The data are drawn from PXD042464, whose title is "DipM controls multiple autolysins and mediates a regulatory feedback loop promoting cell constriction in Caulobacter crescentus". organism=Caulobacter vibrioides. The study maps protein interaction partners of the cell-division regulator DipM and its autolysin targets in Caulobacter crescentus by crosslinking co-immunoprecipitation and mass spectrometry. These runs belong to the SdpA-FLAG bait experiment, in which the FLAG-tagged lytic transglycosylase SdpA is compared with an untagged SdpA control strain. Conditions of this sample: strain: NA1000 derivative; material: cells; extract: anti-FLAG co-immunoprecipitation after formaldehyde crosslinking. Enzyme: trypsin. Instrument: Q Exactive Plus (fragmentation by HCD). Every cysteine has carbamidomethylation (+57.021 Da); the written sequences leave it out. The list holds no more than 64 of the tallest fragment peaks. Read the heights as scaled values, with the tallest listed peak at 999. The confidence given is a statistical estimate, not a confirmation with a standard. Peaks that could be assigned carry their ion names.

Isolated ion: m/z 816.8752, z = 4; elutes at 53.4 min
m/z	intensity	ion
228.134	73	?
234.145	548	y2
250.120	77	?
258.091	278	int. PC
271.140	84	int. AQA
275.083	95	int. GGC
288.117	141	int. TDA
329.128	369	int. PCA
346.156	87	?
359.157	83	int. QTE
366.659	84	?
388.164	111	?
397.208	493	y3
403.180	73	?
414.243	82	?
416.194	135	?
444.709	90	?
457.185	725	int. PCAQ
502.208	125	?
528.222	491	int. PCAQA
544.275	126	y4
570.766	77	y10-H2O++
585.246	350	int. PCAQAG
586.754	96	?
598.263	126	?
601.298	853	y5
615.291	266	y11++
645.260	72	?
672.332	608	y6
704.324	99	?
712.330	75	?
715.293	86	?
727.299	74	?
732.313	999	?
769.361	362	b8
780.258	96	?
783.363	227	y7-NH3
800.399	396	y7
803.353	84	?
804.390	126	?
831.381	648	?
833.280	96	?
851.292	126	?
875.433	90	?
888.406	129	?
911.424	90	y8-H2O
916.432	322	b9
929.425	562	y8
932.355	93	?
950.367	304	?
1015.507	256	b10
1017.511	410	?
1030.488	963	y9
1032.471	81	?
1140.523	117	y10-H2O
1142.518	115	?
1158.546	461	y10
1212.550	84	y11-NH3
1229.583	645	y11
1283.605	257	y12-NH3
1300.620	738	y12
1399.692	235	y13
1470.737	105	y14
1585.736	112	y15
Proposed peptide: AIPCAQAGFVGGGCTMTDAVAAQTEQAGFYSK (0.99)
Theoretical neutral mass: 3263.4686 Da | Matched intensity: 70% | Bond coverage: 17 of 31 | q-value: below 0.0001 | Source protein: Uncharacterized protein (CCNA_00398, A0A0H3C6R0) | Residues: 269-300 | Measured neutral mass: 3263.472 Da